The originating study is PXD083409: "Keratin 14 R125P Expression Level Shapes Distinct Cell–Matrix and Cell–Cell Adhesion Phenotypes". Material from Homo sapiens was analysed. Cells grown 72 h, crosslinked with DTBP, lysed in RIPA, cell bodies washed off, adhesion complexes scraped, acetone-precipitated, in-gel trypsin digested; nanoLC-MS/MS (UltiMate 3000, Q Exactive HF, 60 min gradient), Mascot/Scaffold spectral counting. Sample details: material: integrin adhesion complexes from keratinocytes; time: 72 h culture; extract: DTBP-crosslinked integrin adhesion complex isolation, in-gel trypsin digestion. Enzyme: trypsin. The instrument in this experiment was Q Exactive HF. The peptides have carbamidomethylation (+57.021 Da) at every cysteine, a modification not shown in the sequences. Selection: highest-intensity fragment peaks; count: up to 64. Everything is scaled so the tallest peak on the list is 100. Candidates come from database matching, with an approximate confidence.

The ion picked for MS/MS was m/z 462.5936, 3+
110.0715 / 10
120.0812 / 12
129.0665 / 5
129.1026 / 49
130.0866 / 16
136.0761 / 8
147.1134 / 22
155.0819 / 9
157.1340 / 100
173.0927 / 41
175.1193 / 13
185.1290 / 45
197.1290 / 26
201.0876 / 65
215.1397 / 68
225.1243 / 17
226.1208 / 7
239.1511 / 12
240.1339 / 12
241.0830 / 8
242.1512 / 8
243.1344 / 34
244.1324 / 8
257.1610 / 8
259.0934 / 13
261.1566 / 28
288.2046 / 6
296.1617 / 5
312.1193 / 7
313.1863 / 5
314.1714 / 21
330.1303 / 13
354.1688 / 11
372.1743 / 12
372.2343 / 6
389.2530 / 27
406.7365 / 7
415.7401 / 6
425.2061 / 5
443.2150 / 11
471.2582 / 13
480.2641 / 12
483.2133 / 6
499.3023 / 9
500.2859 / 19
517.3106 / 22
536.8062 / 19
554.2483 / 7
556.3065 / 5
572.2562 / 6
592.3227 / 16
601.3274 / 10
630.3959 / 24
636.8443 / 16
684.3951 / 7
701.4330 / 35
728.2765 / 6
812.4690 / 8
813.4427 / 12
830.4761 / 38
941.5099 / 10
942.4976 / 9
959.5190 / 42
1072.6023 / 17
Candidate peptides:
#1 IAELEKQLSQAR - 90%
PTMs: none
Elemental formula: C59H104N18O20
Precursor error: -6.1 ppm
Matched intensity: 39%
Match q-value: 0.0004
Source protein: Formin-like protein 1 (FMNL1, O95466)
Protein's organism: Homo sapiens
Precursor neutral mass: 1384.759 Da
Residues whose order the peaks leave open: L8-A11
Annotated peaks:
175.1193  y(1)
830.4761  y(7)
415.7401  y(7)++
959.5190  y(8)
480.2641  y(8)++
1072.6023  y(9)
536.8062  y(9)++
601.3274  y(10)++
636.8443  y(11)++
185.1290  b(2)
314.1714  b(3)
556.3065  b(5)
684.3951  b(6)
406.7365  b(7)++
812.4690  y(7)-H2O
813.4427  y(7)-NH3
941.5099  y(8)-H2O
942.4976  y(8)-NH3
471.2582  y(8)-H2O++
592.3227  y(10)-H2O++
296.1617  b(3)-H2O
157.1340  a(2)
372.1743  int ELE